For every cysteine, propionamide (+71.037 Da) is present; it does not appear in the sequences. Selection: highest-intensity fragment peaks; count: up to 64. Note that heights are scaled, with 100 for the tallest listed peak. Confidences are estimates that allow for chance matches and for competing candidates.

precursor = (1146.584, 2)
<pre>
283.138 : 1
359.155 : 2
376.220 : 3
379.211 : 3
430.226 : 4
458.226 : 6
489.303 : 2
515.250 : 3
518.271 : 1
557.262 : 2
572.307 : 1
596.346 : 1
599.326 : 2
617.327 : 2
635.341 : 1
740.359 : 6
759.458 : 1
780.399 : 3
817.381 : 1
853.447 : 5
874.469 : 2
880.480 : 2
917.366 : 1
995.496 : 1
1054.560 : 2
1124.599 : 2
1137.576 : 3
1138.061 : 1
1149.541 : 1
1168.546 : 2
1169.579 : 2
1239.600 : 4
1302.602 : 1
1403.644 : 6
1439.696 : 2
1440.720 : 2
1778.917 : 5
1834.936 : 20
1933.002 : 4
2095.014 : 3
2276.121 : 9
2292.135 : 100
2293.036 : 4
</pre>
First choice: ATDAVGPQLSLANCYEVLSAAK
How sure: high, 90%
Mods: only the fixed ones
Cleavages seen: 10 of 21
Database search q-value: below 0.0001
From protein: Kelch repeat and BTB domain-containing protein 11 (KBTBD11, O94819)
Precursor neutral mass: 2291.153 Da
Residues whose order the peaks leave open: A1-A4, P7-Q8, S10-L11, N13-C14, Y15-V17, S19-K22
Peak assignments: 283.138 internal GPQ; 359.155 b4; 376.220 y4; 458.226 b5; 489.303 y5; 515.250 b6; 740.359 b8; 853.447 b9; 880.480 y8; 1124.599 b12; 1137.576 precursor-H2O++; 1138.061 precursor-NH3++; 1168.546 y10; 1239.600 y11; 1439.696 y13; 1834.936 y17

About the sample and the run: Sample species: Homo sapiens. Sample conditions: material: cerebral cortex; clinical group: Alzheimer disease; extract: sarkosyl-insoluble fraction. Proteolysis was carried out with trypsin. Spectra from timsTOF Pro.